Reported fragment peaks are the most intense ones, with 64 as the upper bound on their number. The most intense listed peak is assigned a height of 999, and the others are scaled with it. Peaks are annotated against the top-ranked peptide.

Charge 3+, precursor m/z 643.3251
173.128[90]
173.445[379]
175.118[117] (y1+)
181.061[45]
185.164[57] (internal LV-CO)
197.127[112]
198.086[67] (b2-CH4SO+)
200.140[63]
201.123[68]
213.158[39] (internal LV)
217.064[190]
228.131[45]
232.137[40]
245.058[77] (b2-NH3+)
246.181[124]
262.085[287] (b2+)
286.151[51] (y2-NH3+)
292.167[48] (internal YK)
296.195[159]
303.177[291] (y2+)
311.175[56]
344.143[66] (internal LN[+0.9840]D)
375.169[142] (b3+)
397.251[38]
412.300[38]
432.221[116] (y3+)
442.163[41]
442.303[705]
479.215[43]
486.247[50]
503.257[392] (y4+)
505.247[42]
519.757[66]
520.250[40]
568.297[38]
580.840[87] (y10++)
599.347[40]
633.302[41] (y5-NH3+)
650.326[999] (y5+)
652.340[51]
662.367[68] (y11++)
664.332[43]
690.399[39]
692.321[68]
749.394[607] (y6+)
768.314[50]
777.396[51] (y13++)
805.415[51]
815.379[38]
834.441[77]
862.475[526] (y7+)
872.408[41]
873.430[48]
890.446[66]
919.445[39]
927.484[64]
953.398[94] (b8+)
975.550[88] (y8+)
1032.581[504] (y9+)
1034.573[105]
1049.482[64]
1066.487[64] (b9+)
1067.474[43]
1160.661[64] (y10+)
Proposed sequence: M[+15.9949]NLN[+0.9840]DYKGILVFAEQR, 0.95
Mods: oxidation on M1 and deamidation on N4
Precursor error: +1.3 ppm

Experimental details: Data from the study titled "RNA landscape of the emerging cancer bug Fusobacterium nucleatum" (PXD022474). The origin of the sample is Fusobacterium nucleatum subsp. nucleatum ATCC 23726. Sample details: strain: ATCC 23726. Digest: trypsin. Instrument and fragmentation method: Orbitrap Fusion, HCD.